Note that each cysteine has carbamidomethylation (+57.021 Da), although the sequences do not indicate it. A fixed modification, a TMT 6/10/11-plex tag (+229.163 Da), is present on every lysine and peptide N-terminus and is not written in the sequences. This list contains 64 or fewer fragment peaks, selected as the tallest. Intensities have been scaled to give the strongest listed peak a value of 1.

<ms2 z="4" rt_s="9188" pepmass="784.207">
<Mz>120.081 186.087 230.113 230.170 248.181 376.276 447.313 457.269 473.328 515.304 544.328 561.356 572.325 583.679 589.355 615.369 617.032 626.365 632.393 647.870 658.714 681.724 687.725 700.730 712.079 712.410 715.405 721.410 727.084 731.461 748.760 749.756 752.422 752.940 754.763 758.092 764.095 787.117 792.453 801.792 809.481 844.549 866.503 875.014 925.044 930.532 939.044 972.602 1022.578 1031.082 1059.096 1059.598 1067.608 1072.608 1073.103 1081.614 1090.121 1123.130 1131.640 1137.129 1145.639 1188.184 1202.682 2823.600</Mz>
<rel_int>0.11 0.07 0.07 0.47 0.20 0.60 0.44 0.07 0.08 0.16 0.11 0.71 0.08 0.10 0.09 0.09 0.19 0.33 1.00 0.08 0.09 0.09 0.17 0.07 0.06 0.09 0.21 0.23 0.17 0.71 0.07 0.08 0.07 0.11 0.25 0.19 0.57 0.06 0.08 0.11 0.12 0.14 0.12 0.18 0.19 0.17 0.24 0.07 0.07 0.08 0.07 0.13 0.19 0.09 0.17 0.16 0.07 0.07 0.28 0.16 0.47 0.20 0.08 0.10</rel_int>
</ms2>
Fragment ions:
int AN	186.087
int TQ	230.113
tag ion	230.170
y1+	376.276
y2+	447.313
b6++	457.269
b3+	515.304
y3-NH3+	544.328
y3+	561.356
b13+++	583.679
y4-NH3+	615.369
b14+++	626.365
y4+	632.393
b9-NH3++	647.870
b15+++	658.714
b16+++	687.725
b17+++	721.410
y5+	731.461
b11-NH3++	752.940
b18+++	764.095
b19+++	801.792
b12-NH3++	809.481
y6+	844.549
b13-NH3++	866.503
b13++	875.014
b14-NH3++	930.532
b14++	939.044
y7+	972.602
b16-NH3++	1022.578
b16++	1031.082
b17-H2O++	1072.608
b17-NH3++	1073.103
b17++	1081.614
b18-NH3++	1137.129
b18++	1145.639
Sequence: GLDRIEERLPILNQPSTQIVANAK
Estimated probability: 99%
Monoisotopic mass: 3132.8025 Da
Intensity explained: 70%
Bond coverage: 13 of 23
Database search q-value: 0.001
Organism: Homo sapiens

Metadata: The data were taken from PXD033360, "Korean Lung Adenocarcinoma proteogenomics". The material is from Homo sapiens. Recorded for this sample: material: lung tissue; clinical group: never-smoker lung adenocarcinoma without EGFR or ALK alteration; extract: tryptic peptides, high-pH reversed-phase fraction, global proteome; fraction: 7. Digested with trypsin. MS2 spectra: HCD, acquired on Q Exactive.